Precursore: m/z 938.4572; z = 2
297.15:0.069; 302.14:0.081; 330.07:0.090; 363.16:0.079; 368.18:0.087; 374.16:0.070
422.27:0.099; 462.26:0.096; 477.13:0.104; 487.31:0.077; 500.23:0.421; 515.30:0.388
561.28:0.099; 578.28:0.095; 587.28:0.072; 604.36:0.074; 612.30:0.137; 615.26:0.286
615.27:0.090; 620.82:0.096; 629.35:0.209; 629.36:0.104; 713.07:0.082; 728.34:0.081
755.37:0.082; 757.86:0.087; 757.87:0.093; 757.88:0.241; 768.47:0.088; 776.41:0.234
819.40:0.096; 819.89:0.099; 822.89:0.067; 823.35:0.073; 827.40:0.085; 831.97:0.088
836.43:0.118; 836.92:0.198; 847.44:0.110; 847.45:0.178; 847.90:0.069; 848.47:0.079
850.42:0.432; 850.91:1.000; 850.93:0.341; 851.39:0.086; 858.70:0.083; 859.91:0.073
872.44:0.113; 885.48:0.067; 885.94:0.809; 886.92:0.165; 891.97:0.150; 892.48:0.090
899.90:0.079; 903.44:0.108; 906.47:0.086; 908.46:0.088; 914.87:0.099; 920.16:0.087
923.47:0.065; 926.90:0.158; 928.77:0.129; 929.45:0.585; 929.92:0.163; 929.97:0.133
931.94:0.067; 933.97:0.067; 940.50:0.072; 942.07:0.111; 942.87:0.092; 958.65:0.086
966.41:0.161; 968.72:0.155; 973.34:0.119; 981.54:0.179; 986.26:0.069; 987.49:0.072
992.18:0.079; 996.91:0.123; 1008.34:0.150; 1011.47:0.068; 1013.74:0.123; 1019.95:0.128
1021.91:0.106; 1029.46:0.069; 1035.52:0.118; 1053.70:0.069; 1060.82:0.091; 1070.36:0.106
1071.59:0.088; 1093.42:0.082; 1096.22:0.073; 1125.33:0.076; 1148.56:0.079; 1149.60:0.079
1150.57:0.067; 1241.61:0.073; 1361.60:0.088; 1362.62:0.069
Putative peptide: APAKFNFASDVIDHWAS (99%)
Formula: C87H122N22O25; Calculated mass: 1874.8951 Da; Precursor error: +2.5 ppm; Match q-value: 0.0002; Protein's organism: Mus musculus; Neutral mass: 1874.900 Da; Stretches of unproven order: A1-F5, S9-D10
Marked peaks:
302.14 internal SDV
363.16 y3
487.31 a5
500.23 y4
515.30 b5
612.30 b6-17
615.26 y5
629.35 b6
728.34 y6
776.41 b7
827.40 y7
847.45 b8
850.42 b15^2
885.94 b16^2
929.45 precursor-18^2
1011.47 y9-18
1029.46 y9
1148.56 b11
1361.60 y12

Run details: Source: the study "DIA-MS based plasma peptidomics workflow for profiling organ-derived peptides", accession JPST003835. The sample was taken from Mus musculus. Recorded for this sample: material: kidney; extract: endogenous peptide extract. Which protease was used? None; the peptides were measured undigested. Tandem mass spectra were obtained on timsTOF HT.